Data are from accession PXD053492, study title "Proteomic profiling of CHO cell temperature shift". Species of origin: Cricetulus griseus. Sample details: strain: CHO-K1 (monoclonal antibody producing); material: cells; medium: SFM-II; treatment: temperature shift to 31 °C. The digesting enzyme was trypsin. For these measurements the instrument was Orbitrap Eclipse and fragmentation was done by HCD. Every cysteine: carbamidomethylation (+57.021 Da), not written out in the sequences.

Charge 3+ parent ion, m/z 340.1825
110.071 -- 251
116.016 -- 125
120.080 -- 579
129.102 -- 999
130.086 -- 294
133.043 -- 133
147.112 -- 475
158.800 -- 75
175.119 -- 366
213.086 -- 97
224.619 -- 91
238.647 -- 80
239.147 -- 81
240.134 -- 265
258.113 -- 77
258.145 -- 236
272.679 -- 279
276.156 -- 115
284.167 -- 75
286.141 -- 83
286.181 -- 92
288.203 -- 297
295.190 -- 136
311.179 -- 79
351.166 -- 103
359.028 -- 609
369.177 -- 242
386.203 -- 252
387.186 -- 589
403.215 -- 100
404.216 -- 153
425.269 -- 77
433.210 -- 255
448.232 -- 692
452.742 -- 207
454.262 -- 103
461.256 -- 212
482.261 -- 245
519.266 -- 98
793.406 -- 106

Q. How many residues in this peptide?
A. The peptide is 8 residues long.

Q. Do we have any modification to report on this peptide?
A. No, none to report.

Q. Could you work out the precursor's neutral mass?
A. M = (m/z − 1.00728) × 3 = 1017.526 Da.

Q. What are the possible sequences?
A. EKELACLR
Posterior probability: 99%
Also possible: none

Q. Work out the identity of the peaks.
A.
- 448.23: y3
- 387.19: b3
- 175.12: y1
- 288.20: y2
- 240.13: b2-H2O
- 482.26: b4-H2O
- 369.18: b3-H2O
- 258.15: b2
- 133.04: C(cam) immonium
- 519.27: y4
- 224.62: y3^2

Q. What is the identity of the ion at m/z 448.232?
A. m/z 448.232 = y3; the last 3 residues (CLR), charge 1+.

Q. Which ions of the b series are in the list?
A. b2 and b3.